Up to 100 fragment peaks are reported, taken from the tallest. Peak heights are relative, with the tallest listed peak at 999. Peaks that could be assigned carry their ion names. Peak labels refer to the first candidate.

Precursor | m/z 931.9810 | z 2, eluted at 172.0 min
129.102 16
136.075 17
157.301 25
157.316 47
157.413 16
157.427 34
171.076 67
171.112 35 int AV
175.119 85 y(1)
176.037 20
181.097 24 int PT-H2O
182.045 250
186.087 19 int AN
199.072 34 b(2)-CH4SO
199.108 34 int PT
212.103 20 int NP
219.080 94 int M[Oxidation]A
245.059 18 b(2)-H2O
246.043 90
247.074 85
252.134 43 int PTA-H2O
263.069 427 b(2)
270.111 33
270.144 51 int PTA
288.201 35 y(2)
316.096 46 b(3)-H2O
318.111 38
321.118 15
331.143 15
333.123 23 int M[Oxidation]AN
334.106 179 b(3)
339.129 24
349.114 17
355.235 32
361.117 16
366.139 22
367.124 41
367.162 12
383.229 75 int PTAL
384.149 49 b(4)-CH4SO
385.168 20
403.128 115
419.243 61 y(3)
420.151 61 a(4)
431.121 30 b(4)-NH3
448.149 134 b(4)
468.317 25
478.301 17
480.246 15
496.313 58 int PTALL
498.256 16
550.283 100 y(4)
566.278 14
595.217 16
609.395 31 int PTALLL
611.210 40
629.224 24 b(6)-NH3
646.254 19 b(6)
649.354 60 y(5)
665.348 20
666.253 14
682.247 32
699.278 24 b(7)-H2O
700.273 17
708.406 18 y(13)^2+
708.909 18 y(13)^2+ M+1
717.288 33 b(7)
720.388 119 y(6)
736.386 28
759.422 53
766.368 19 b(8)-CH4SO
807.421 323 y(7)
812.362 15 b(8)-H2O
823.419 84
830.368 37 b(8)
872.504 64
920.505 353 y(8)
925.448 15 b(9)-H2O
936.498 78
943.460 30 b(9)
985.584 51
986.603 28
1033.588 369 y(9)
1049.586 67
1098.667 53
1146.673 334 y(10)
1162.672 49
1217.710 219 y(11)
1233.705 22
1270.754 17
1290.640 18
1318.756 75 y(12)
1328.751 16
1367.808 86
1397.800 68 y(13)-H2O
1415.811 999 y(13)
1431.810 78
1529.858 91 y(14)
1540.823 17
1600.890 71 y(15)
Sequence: DM[Oxidation]ANPTALLLSAVMMLR
Match confidence: 0.99
Next best: none in contention
Modifications: oxidation on M2; Theoretical neutral mass: 1861.9464 Da; Bonds covered: 15 of 16; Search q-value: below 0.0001; Protein: Isocitrate dehydrogenase [NAD] subunit alpha, mitochondrial (Idh3a, Q9D6R2); Protein positions: 300-316; Species: Mus musculus; Observed mass: 1861.947 Da

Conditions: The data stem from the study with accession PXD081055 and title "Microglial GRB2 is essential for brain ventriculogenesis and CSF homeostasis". Sample: Mus musculus. Digestion protease: trypsin. Instrument used: Q Exactive Plus. Fragmentation used: HCD.